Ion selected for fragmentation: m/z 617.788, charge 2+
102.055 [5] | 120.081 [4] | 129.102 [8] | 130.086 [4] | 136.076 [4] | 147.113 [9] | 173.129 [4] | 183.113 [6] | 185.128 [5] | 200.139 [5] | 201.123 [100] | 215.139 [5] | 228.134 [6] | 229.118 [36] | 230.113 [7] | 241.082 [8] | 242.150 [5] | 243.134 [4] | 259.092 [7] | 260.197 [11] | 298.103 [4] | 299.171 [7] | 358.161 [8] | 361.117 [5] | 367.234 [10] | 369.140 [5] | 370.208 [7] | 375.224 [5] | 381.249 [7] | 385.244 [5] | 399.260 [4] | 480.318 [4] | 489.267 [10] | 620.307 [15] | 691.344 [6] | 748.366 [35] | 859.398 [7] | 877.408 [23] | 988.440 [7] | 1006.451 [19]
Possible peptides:
1. N[Deamidated]LEEGAMNDLK 0.85
Chemical formula: C50H83N13O21S
Monoisotopic mass: 1233.5547 Da
Intensity explained: 77%
Bond coverage: 9 of 10
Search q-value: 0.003
Residues whose order the peaks leave open: N1-L2
Ion assignments:
m/z 102.055: Imm-E
m/z 129.102: y_1-H2O+
m/z 130.086: y_1-NH3+
m/z 147.113: y_1+
m/z 201.123: a_2+
m/z 215.139: LE-CO internal
m/z 229.118: b_2+
m/z 241.082: EE-H2O internal
m/z 243.134: LE internal
m/z 259.092: EE internal
m/z 260.197: y_2+
m/z 358.161: b_3+
m/z 361.117: MND internal
m/z 375.224: y_3+
m/z 489.267: y_4+
m/z 620.307: y_5+
m/z 691.344: y_6+
m/z 748.366: y_7+
m/z 859.398: y_8-H2O+
m/z 877.408: y_8+
m/z 988.440: y_9-H2O+
m/z 1006.451: y_9+

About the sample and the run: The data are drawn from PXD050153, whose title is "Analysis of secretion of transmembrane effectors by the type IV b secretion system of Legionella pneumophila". Origin (species): Legionella pneumophila. Protease for the digest: trypsin. Setup: Q Exactive, HCD.